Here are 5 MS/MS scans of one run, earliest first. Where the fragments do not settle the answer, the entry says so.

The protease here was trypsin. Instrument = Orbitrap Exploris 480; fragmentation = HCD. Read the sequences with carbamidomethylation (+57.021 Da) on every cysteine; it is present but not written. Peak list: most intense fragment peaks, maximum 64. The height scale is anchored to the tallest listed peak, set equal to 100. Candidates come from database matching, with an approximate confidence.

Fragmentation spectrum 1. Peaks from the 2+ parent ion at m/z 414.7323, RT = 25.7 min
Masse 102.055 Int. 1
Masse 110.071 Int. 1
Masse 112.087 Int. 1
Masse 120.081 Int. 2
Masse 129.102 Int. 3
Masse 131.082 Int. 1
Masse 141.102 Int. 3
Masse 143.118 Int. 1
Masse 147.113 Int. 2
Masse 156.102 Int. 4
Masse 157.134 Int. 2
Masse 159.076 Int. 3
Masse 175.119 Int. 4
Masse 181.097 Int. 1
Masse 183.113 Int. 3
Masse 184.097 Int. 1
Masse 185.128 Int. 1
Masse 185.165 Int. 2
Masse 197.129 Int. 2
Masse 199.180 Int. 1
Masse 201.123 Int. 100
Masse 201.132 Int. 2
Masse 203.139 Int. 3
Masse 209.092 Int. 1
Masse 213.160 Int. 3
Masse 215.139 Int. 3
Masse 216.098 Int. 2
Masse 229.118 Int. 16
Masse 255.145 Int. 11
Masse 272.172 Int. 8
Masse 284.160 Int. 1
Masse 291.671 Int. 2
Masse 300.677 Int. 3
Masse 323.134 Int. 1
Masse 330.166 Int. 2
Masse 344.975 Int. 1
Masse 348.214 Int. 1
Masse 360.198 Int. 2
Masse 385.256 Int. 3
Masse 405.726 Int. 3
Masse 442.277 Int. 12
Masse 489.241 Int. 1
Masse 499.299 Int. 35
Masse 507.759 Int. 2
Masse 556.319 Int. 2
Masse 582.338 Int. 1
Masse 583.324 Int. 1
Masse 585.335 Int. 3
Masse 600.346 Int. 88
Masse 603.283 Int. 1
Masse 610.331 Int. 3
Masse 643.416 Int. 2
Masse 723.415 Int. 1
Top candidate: DITGGLPR, strong, 90%
Calculated mass: 827.4501 Da
Precursor neutral mass: 827.450 Da
Peak assignments:
Masse 102.055 Int. 1 ?
Masse 110.071 Int. 1 ?
Masse 112.087 Int. 1 immonium R-NH3
Masse 120.081 Int. 2 ?
Masse 129.102 Int. 3 ?
Masse 131.082 Int. 1 int. TG-CO
Masse 141.102 Int. 3 ?
Masse 143.118 Int. 1 ?
Masse 147.113 Int. 2 ?
Masse 156.102 Int. 4 ?
Masse 157.134 Int. 2 ?
Masse 159.076 Int. 3 int. TG
Masse 175.119 Int. 4 y1+
Masse 181.097 Int. 1 ?
Masse 183.113 Int. 3 ?
Masse 184.097 Int. 1 ?
Masse 185.128 Int. 1 ?
Masse 185.165 Int. 2 ?
Masse 197.129 Int. 2 int. IT-H2O
Masse 199.180 Int. 1 ?
Masse 201.123 Int. 100 a2+
Masse 201.132 Int. 2 ?
Masse 203.139 Int. 3 ?
Masse 209.092 Int. 1 ?
Masse 213.160 Int. 3 ?
Masse 215.139 Int. 3 int. IT
Masse 216.098 Int. 2 int. TGG
Masse 229.118 Int. 16 b2+
Masse 255.145 Int. 11 y2-NH3+
Masse 272.172 Int. 8 y2+
Masse 284.160 Int. 1 ?
Masse 291.671 Int. 2 y6-H2O++
Masse 300.677 Int. 3 y6++
Masse 323.134 Int. 1 ?
Masse 330.166 Int. 2 b3+
Masse 344.975 Int. 1 ?
Masse 348.214 Int. 1 y7-H2O++
Masse 360.198 Int. 2 ?
Masse 385.256 Int. 3 y3+
Masse 405.726 Int. 3 prec-H2O++
Masse 442.277 Int. 12 y4+
Masse 489.241 Int. 1 ?
Masse 499.299 Int. 35 y5+
Masse 507.759 Int. 2 ?
Masse 556.319 Int. 2 ?
Masse 582.338 Int. 1 y6-H2O+
Masse 583.324 Int. 1 y6-NH3+
Masse 585.335 Int. 3 ?
Masse 600.346 Int. 88 y6+
Masse 603.283 Int. 1 ?
Masse 610.331 Int. 3 ?
Masse 643.416 Int. 2 ?
Masse 723.415 Int. 1 ?

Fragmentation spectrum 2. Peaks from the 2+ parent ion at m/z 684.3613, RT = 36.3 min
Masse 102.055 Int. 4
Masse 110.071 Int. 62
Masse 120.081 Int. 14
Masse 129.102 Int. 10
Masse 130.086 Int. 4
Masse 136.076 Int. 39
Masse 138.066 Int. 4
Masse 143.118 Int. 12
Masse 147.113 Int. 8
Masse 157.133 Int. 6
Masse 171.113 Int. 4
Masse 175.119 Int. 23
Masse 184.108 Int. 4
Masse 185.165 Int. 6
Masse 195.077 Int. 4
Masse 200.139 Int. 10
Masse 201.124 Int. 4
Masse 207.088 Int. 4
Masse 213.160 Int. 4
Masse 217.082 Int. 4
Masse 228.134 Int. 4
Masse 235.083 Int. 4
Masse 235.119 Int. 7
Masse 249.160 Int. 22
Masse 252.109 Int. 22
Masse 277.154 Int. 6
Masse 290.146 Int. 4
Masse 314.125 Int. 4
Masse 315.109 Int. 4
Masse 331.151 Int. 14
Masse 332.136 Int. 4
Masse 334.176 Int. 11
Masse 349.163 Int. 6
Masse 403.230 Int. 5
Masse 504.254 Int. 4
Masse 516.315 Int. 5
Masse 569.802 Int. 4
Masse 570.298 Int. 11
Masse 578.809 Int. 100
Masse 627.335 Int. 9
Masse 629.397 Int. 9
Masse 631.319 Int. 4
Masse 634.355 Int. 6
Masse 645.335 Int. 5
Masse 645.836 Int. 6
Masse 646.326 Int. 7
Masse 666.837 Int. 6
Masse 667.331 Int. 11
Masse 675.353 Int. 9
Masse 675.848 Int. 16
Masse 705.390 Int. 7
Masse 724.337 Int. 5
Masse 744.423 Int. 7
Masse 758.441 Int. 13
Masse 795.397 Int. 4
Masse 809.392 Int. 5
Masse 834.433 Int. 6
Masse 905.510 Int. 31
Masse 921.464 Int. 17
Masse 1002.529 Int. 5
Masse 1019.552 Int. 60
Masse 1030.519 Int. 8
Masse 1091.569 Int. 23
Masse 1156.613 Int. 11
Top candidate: NPHNFELIVER, strong, 90%
Calculated mass: 1366.6993 Da
Source protein: Thiazole synthase (thiG, D6AWW4)
Residues: 166-176
Precursor neutral mass: 1366.708 Da
Peak assignments:
Masse 102.055 Int. 4 immonium E
Masse 110.071 Int. 62 immonium H
Masse 120.081 Int. 14 immonium F
Masse 129.102 Int. 10 ?
Masse 130.086 Int. 4 ?
Masse 136.076 Int. 39 ?
Masse 138.066 Int. 4 ?
Masse 143.118 Int. 12 ?
Masse 147.113 Int. 8 ?
Masse 157.133 Int. 6 ?
Masse 171.113 Int. 4 ?
Masse 175.119 Int. 23 y1+
Masse 184.108 Int. 4 a2+
Masse 185.165 Int. 6 int. IV-CO
Masse 195.077 Int. 4 b2-NH3+
Masse 200.139 Int. 10 ?
Masse 201.124 Int. 4 ?
Masse 207.088 Int. 4 ?
Masse 213.160 Int. 4 int. IV
Masse 217.082 Int. 4 ?
Masse 228.134 Int. 4 ?
Masse 235.083 Int. 4 ?
Masse 235.119 Int. 7 int. PH
Masse 249.160 Int. 22 ?
Masse 252.109 Int. 22 int. HN
Masse 277.154 Int. 6 ?
Masse 290.146 Int. 4 ?
Masse 314.125 Int. 4 ?
Masse 315.109 Int. 4 ?
Masse 331.151 Int. 14 b3-H2O+
Masse 332.136 Int. 4 b3-NH3+
Masse 334.176 Int. 11 ?
Masse 349.163 Int. 6 b3+
Masse 403.230 Int. 5 y3+
Masse 504.254 Int. 4 ?
Masse 516.315 Int. 5 y4+
Masse 569.802 Int. 4 y9-H2O++
Masse 570.298 Int. 11 y9-NH3++
Masse 578.809 Int. 100 y9++
Masse 627.335 Int. 9 y10++
Masse 629.397 Int. 9 y5+
Masse 631.319 Int. 4 ?
Masse 634.355 Int. 6 ?
Masse 645.335 Int. 5 ?
Masse 645.836 Int. 6 ?
Masse 646.326 Int. 7 ?
Masse 666.837 Int. 6 ?
Masse 667.331 Int. 11 ?
Masse 675.353 Int. 9 prec-H2O++
Masse 675.848 Int. 16 prec-NH3++
Masse 705.390 Int. 7 ?
Masse 724.337 Int. 5 ?
Masse 744.423 Int. 7 ?
Masse 758.441 Int. 13 y6+
Masse 795.397 Int. 4 ?
Masse 809.392 Int. 5 ?
Masse 834.433 Int. 6 ?
Masse 905.510 Int. 31 y7+
Masse 921.464 Int. 17 ?
Masse 1002.529 Int. 5 y8-NH3+
Masse 1019.552 Int. 60 y8+
Masse 1030.519 Int. 8 ?
Masse 1091.569 Int. 23 ?
Masse 1156.613 Int. 11 y9+

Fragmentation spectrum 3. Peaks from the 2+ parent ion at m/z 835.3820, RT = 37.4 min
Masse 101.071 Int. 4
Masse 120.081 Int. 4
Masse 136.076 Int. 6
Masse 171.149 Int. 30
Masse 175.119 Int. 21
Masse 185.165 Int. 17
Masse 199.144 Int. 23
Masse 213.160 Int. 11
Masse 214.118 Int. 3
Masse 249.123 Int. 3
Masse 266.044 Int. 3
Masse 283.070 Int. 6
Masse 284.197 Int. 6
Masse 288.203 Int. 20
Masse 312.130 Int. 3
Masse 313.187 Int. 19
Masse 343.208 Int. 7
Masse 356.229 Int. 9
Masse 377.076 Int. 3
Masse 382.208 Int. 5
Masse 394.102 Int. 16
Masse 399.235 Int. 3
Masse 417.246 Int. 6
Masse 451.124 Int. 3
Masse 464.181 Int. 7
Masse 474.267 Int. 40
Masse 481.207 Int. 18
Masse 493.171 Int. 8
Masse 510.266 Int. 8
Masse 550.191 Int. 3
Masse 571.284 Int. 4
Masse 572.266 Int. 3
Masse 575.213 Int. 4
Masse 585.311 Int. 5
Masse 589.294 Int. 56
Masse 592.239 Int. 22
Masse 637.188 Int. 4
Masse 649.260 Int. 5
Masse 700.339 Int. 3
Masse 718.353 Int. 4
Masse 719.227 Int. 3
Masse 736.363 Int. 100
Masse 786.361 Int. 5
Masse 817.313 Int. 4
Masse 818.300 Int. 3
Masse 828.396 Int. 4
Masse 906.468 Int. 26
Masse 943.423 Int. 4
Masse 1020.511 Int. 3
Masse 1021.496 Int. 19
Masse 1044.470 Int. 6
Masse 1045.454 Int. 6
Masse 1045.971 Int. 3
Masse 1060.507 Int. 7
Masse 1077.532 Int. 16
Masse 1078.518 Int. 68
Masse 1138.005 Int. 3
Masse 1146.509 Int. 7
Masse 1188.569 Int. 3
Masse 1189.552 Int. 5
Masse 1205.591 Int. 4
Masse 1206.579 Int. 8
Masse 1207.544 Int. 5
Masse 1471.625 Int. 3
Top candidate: none found
Precursor neutral mass: 1668.749 Da

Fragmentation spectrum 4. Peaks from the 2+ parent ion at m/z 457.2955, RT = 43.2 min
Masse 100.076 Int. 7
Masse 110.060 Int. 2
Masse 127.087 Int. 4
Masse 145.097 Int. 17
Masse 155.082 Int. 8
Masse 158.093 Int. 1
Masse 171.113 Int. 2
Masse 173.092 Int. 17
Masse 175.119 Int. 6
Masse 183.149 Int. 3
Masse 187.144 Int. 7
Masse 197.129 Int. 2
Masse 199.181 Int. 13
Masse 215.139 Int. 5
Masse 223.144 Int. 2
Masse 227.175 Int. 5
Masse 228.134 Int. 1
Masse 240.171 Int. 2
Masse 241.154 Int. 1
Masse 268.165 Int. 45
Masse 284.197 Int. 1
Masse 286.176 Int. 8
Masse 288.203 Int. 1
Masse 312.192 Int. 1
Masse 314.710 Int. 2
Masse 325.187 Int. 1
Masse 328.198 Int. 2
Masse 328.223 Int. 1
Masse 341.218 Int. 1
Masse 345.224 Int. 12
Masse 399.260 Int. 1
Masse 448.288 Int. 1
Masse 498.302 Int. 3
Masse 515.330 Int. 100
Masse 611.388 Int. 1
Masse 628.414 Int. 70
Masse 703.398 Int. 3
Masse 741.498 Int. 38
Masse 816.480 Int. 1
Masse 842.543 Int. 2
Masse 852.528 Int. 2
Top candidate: ATLLGLGLR, strong, 95%
Calculated mass: 912.5757 Da
Precursor neutral mass: 912.576 Da
Peak assignments:
Masse 100.076 Int. 7 ?
Masse 110.060 Int. 2 ?
Masse 127.087 Int. 4 ?
Masse 145.097 Int. 17 a2+
Masse 155.082 Int. 8 b2-H2O+
Masse 158.093 Int. 1 y1-NH3+
Masse 171.113 Int. 2 int. LG
Masse 173.092 Int. 17 b2+
Masse 175.119 Int. 6 y1+
Masse 183.149 Int. 3 ?
Masse 187.144 Int. 7 int. TL-CO
Masse 197.129 Int. 2 int. TL-H2O
Masse 199.181 Int. 13 int. LL-CO
Masse 215.139 Int. 5 int. TL
Masse 223.144 Int. 2 ?
Masse 227.175 Int. 5 int. LL
Masse 228.134 Int. 1 int. GLG
Masse 240.171 Int. 2 ?
Masse 241.154 Int. 1 ?
Masse 268.165 Int. 45 b3-H2O+
Masse 284.197 Int. 1 int. LLG
Masse 286.176 Int. 8 b3+
Masse 288.203 Int. 1 y2+
Masse 312.192 Int. 1 ?
Masse 314.710 Int. 2 y6++
Masse 325.187 Int. 1 ?
Masse 328.198 Int. 2 y3-NH3+
Masse 328.223 Int. 1 int. TLL
Masse 341.218 Int. 1 int. LGLG
Masse 345.224 Int. 12 y3+
Masse 399.260 Int. 1 b4+
Masse 448.288 Int. 1 prec-H2O++
Masse 498.302 Int. 3 y5-NH3+
Masse 515.330 Int. 100 y5+
Masse 611.388 Int. 1 y6-NH3+
Masse 628.414 Int. 70 y6+
Masse 703.398 Int. 3 ?
Masse 741.498 Int. 38 y7+
Masse 816.480 Int. 1 ?
Masse 842.543 Int. 2 y8+
Masse 852.528 Int. 2 ?

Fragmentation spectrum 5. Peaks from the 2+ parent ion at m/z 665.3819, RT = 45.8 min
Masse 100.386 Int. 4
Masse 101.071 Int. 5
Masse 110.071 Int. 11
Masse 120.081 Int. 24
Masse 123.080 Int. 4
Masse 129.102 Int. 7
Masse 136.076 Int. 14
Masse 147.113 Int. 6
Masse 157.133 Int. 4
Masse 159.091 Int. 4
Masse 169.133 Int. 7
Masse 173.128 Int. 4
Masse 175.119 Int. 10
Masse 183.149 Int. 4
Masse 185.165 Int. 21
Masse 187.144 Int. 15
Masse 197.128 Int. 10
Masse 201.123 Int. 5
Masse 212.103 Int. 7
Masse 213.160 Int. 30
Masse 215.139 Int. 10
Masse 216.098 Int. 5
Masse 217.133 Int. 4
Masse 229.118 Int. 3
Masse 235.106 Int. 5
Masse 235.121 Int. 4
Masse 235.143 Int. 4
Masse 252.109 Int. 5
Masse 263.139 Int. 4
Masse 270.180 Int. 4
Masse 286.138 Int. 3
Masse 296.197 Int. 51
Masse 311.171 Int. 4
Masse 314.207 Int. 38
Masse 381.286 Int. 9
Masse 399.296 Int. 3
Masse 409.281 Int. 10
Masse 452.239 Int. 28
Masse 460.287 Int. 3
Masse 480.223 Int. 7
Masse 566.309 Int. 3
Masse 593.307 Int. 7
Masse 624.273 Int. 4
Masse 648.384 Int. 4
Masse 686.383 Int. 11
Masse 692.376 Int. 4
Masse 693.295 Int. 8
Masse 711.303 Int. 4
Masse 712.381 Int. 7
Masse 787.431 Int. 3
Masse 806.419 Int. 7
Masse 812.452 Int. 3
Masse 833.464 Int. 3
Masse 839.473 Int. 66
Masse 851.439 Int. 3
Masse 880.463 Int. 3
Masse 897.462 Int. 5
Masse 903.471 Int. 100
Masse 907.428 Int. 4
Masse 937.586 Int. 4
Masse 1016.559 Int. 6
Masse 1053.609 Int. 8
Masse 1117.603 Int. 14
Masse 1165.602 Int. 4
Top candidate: VLTIPNVLSM[+15.9949]AR, very strong, 99%
Calculated mass: 1328.7486 Da
Source protein: CDP-alcohol phosphatidyltransferase family protein (C0Q91_28460, A0A126YBE8)
Residues: 13-24
Precursor neutral mass: 1328.749 Da
Peak assignments:
Masse 100.386 Int. 4 ?
Masse 101.071 Int. 5 ?
Masse 110.071 Int. 11 ?
Masse 120.081 Int. 24 ?
Masse 123.080 Int. 4 ?
Masse 129.102 Int. 7 ?
Masse 136.076 Int. 14 ?
Masse 147.113 Int. 6 ?
Masse 157.133 Int. 4 ?
Masse 159.091 Int. 4 ?
Masse 169.133 Int. 7 ?
Masse 173.128 Int. 4 int. LS-CO
Masse 175.119 Int. 10 y1+
Masse 183.149 Int. 4 ?
Masse 185.165 Int. 21 a2+
Masse 187.144 Int. 15 int. LT-CO
Masse 197.128 Int. 10 int. LT-H2O
Masse 201.123 Int. 5 int. LS
Masse 212.103 Int. 7 int. PN
Masse 213.160 Int. 30 b2+
Masse 215.139 Int. 10 int. LT
Masse 216.098 Int. 5 ?
Masse 217.133 Int. 4 ?
Masse 229.118 Int. 3 ?
Masse 235.106 Int. 5 ?
Masse 235.121 Int. 4 ?
Masse 235.143 Int. 4 ?
Masse 252.109 Int. 5 ?
Masse 263.139 Int. 4 ?
Masse 270.180 Int. 4 ?
Masse 286.138 Int. 3 ?
Masse 296.197 Int. 51 b3-H2O+
Masse 311.171 Int. 4 int. PNV
Masse 314.207 Int. 38 b3+
Masse 381.286 Int. 9 ?
Masse 399.296 Int. 3 ?
Masse 409.281 Int. 10 b4-H2O+
Masse 452.239 Int. 28 y8++
Masse 460.287 Int. 3 ?
Masse 480.223 Int. 7 y4+
Masse 566.309 Int. 3 ?
Masse 593.307 Int. 7 y5+
Masse 624.273 Int. 4 ?
Masse 648.384 Int. 4 ?
Masse 686.383 Int. 11 ?
Masse 692.376 Int. 4 y6+
Masse 693.295 Int. 8 ?
Masse 711.303 Int. 4 ?
Masse 712.381 Int. 7 ?
Masse 787.431 Int. 3 ?
Masse 806.419 Int. 7 y7+
Masse 812.452 Int. 3 ?
Masse 833.464 Int. 3 ?
Masse 839.473 Int. 66 y8-CH4SO+
Masse 851.439 Int. 3 ?
Masse 880.463 Int. 3 ?
Masse 897.462 Int. 5 ?
Masse 903.471 Int. 100 y8+
Masse 907.428 Int. 4 ?
Masse 937.586 Int. 4 ?
Masse 1016.559 Int. 6 y9+
Masse 1053.609 Int. 8 y10-CH4SO+
Masse 1117.603 Int. 14 y10+
Masse 1165.602 Int. 4 ?